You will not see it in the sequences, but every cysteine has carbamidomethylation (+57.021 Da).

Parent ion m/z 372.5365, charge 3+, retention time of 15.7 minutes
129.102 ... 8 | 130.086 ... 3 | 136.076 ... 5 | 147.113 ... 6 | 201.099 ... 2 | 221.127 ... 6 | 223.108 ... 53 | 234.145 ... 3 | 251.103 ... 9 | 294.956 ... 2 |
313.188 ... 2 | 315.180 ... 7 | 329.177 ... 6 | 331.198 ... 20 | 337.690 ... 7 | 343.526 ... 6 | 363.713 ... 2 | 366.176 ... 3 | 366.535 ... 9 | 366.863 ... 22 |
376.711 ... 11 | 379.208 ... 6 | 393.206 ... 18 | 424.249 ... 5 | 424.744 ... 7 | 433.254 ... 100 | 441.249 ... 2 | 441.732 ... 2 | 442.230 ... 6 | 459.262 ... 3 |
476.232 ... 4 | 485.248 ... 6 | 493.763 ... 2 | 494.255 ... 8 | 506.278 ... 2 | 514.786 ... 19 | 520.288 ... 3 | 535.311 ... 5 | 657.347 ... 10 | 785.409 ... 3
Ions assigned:
y(1)-H2O 129.102
y(1)-NH3 130.086
Y immonium 136.076
y(1) 147.113
y(4)-H2O(2+) 221.127
a(2) 223.108
y(2) 234.145
b(2) 251.103
y(3)-H2O 313.188
b(5)(2+) 329.177
y(3) 331.198
y(8)(3+) 343.526
parent-H2O(3+) 366.535
parent-NH3(3+) 366.863
y(6)(2+) 376.711
b(6)(2+) 393.206
y(7)-H2O(2+) 424.249
y(7)-NH3(2+) 424.744
y(7)(2+) 433.254
y(4)-H2O 441.249
b(7)(2+) 441.732
y(4)-NH3 442.230
b(8)(2+) 485.248
y(8)(2+) 514.786
b(4) 520.288
internal LRHQ 535.311
b(5) 657.347
b(6) 785.409
Likeliest peptide: SYLRHQPSK, 0.99
Mods: none
Elemental formula: C49H78N16O14
Precursor mass error: -0.6 ppm
Explained intensity: 88%
Backbone bonds with an ion: 8 of 8

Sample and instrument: Conditions of this sample: run type: standard. Fragmentation by HCD. The peptides are synthetic standards.